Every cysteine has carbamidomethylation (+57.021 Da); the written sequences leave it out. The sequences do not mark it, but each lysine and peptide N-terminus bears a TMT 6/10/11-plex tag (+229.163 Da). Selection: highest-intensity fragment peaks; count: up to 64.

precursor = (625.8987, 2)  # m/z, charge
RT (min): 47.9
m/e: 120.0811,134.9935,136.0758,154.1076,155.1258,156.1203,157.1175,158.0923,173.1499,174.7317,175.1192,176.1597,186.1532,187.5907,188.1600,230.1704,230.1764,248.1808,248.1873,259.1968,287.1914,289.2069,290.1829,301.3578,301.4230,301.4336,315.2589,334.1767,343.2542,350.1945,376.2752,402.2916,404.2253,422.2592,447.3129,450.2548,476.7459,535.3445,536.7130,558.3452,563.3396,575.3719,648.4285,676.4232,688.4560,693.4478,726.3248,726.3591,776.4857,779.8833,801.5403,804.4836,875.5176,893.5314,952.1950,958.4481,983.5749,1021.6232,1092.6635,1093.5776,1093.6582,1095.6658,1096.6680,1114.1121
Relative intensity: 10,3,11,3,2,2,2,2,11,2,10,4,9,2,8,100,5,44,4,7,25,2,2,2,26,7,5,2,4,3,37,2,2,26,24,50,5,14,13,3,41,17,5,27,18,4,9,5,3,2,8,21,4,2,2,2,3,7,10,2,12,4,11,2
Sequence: GYILQAK
Reliability: firm
Elemental formula: C53[13C]8H101N11[15N]2O14 | Calculated mass: 1249.7800 Da | Bond coverage: 6 of 6 | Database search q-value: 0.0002 | Measured neutral mass: 1249.783 Da
Peak identities: 376.28 y1+ | 447.31 y2+ | 575.37 y3+ | 688.46 y4+ | 801.54 y5+ | 287.19 b1+ | 450.25 b2+ | 563.34 b3+ | 676.42 b4+ | 804.48 b5+ | 875.52 b6+ | 558.35 y3-NH3+ | 259.20 a1+ | 422.26 a2+ | 535.34 a3+ | 648.43 a4+ | 776.49 a5+ | 136.08 immonium Y | 230.17 tag ion

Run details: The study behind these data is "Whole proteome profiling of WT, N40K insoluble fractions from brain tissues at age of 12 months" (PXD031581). Origin (species): Mus musculus. Sample details: run type: fraction series; material: hippocampus; time: 12 months of age; extract: RIPA-insoluble fraction (8 M urea, 2% SDS); tmt mix: wild type and N40K transgenic; fraction: 30. Proteins were subjected to digestion with trypsin. These are HCD spectra acquired on Q Exactive HF.